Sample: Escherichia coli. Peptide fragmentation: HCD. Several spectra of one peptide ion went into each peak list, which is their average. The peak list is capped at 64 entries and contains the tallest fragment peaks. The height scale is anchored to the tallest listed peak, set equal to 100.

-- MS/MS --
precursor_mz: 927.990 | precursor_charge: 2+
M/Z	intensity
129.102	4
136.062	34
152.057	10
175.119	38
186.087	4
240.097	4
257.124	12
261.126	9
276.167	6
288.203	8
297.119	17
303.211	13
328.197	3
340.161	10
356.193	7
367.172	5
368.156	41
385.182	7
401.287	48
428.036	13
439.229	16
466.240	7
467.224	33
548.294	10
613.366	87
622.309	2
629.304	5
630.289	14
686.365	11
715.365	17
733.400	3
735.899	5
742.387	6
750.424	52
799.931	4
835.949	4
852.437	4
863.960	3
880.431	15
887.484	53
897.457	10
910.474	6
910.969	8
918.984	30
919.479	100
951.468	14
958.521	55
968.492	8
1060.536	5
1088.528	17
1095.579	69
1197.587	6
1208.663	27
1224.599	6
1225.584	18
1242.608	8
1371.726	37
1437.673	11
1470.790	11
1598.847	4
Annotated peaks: 175.119 is y1; 186.087 is b2; 240.097 is b3-NH3; 257.124 is b3; 288.203 is y2; 297.119 is b4-NH3; 367.172 is b5-H2O; 368.156 is b5-NH3; 385.182 is b5; 401.287 is y3; 466.240 is b6-H2O; 467.224 is b6-NH3; 548.294 is y9(2+); 613.366 is y5; 629.304 is b7-H2O; 630.289 is b7-NH3; 686.365 is y11(2+); 733.400 is y6-NH3; 735.899 is y12(2+); 742.387 is b8-H2O; 750.424 is y6; 799.931 is y14(2+); 863.960 is y16(2+); 880.431 is b9-NH3; 887.484 is y7; 897.457 is b9; 918.984 is parent-H2O(2+); 919.479 is parent-NH3(2+); 951.468 is b10-NH3; 958.521 is y8; 968.492 is b10; 1088.528 is b11-NH3; 1095.579 is y9; 1208.663 is y10; 1224.599 is b12-H2O; 1225.584 is b12-NH3; 1242.608 is b12; 1371.726 is y11; 1437.673 is b14-NH3; 1470.790 is y12; 1598.847 is y14
Top candidate: QGAGAVYLHAHHPDILR (near certain, 99%)
Modifications: none
Chemical formula: C83H127N27O22
Backbone bonds with an ion: 14 of 16
Organism: Escherichia coli